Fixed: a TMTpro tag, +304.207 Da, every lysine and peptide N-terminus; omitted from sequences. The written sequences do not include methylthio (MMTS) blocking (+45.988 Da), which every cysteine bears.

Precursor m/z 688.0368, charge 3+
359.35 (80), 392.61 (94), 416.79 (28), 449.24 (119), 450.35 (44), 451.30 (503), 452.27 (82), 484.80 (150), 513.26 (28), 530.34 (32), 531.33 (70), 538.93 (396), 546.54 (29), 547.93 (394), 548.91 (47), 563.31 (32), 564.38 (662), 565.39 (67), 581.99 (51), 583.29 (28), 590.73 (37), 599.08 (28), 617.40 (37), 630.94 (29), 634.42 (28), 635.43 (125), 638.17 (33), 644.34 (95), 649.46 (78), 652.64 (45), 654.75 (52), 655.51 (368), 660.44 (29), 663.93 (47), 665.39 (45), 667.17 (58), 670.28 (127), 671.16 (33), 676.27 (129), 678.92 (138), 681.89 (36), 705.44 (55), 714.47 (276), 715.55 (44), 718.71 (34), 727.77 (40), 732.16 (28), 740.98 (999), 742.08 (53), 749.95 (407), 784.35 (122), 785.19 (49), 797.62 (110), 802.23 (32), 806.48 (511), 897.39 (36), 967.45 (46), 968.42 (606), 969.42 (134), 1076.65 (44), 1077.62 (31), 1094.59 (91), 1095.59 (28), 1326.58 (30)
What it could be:
#1 SCENLAPFNTALK | 99%
PTMs: only the fixed ones
Bond coverage: 8 of 12
From protein: Aminoacyl tRNA synthase complex-interacting multifunctional protein 2 (AIMP2, Q13155)
Protein positions: 305-317
Neutral mass: 2061.089 Da
Residues the ladder does not order: S1-E3, P7-N9
Interpreted peaks: 392.61 [b4(2+)], 449.24 [b5(2+)], 451.30 [y1], 452.27 [y1 isotope], 484.80 [b6(2+)], 513.26 [a2], 538.93 [y7-H2O(2+)], 547.93 [y7(2+)], 564.38 [y2], 565.39 [y2 isotope], 583.29 [y8(2+)], 617.40 [y3-H2O], 635.43 [y3], 654.75 [b9-H2O(2+)], 663.93 [b9(2+)], 670.28 [b3], 671.16 [b3 isotope], 705.44 [b10-H2O(2+)], 714.47 [b10(2+)], 740.98 [b11-H2O(2+)], 749.95 [b11(2+)], 784.35 [b4], 785.19 [b4 isotope], 797.62 [b12-H2O(2+)], 806.48 [b12(2+)], 897.39 [b5], 968.42 [b6], 969.42 [b6 isotope], 1076.65 [y7-H2O], 1094.59 [y7], 1095.59 [y7 isotope], 1326.58 [b9]

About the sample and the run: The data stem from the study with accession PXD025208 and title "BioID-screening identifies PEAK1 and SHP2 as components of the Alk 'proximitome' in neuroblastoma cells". The sample originates from Homo sapiens. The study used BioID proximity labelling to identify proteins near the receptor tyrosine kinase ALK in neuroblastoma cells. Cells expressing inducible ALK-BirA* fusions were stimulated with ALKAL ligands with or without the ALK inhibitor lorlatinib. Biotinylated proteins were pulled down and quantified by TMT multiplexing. Conditions of this sample: strain: neuroblastoma cell line expressing inducible ALK-BirA*; material: cells; extract: streptavidin pull-down of biotinylated proteins. Proteins were proteolysed with trypsin. Peptides were fragmented with CID and the spectra were recorded on Orbitrap Fusion Lumos. Low-resolution MS/MS; allow 0.5 m/z on fragment masses.